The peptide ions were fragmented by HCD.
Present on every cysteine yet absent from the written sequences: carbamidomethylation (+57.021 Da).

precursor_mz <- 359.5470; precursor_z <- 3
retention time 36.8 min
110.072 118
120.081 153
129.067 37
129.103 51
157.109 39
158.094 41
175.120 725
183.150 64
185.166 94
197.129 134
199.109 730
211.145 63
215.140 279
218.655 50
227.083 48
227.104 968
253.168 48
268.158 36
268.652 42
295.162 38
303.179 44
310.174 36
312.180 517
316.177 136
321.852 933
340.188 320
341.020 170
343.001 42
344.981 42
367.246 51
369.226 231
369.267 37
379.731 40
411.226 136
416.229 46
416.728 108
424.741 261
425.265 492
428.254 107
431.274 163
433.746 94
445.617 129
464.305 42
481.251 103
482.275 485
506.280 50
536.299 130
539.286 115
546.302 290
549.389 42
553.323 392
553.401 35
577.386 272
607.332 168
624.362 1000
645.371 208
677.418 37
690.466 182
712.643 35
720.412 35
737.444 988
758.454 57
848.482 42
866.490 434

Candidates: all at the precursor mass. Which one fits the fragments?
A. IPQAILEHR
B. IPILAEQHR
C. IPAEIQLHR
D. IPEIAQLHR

Option D. Matches (b and y ions) = 6 for A, 6 for B, 9 for C and 12 for D.

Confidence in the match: secure, 99%
Annotated peaks: 110.072 [imm H]; 157.109 [y1-H2O]; 158.094 [y1-NH3]; 175.120 [y1]; 183.150 [a2]; 199.109 [internal PE-CO]; 211.145 [b2]; 227.104 [internal PE]; 268.652 [y4-NH3++]; 312.180 [y2]; 321.852 [y8+++]; 340.188 [b3]; 369.226 [y6++]; 411.226 [internal PEIA]; 424.741 [y7-H2O++]; 425.265 [y3]; 433.746 [y7++]; 482.275 [y8++]; 536.299 [y4-NH3]; 539.286 [internal PEIAQ]; 553.323 [y4]; 607.332 [y5-NH3]; 624.362 [y5]; 720.412 [y6-NH3]; 737.444 [y6]; 848.482 [y7-H2O]; 866.490 [y7]